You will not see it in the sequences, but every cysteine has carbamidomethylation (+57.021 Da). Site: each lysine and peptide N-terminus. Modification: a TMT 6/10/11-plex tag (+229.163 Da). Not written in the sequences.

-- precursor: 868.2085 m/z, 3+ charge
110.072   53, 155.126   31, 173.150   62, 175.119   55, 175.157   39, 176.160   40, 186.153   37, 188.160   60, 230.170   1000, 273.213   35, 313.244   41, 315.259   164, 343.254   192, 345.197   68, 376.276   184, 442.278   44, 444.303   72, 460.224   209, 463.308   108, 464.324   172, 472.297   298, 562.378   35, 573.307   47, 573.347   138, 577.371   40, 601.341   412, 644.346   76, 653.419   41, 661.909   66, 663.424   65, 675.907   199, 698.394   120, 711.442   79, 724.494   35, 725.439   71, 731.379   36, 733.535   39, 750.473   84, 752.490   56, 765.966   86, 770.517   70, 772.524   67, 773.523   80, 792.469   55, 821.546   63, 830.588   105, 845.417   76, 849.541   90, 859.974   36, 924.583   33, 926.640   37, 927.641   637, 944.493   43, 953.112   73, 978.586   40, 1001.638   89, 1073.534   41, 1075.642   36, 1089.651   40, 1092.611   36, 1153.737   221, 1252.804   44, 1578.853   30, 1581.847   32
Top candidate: IEEPPPTKVPEPPKK
Estimated confidence: very strong, 99%
Elemental formula: C110[13C]16H208N22[15N]4O31 | Share of listed intensity explained: 67% | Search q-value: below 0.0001
Identified fragments: 230.17: tag ion, 927.64: y4, 601.34: b3, 472.30: b2, 1153.74: y6, 675.91: b8++, 343.25: b1, 376.28: y1, 464.32: y4++, 315.26: a1, 573.35: a3, 698.39: b4, 830.59: y3, 849.54: internal PPPTKV, 1001.64: y12++, 750.47: internal PPPTK, 953.11: y11++, 444.30: a2, 725.44: b9++, 752.49: internal PPTKV, 1252.80: y7, 653.42: internal PPTK, 577.37: y6++, 733.54: y2

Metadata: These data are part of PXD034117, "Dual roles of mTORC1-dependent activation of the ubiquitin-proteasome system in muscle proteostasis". This one is from Mus musculus. Gastrocnemius or tibialis anterior lysed in SDC, trypsin digested, TMT 10-plex labeled, high-pH fractionated into 12 fractions; nanoLC (EASY-nLC 1000, C18, 90 min gradient) on Q Exactive HF, HCD. Digestion: trypsin. Data acquired on Q Exactive HF.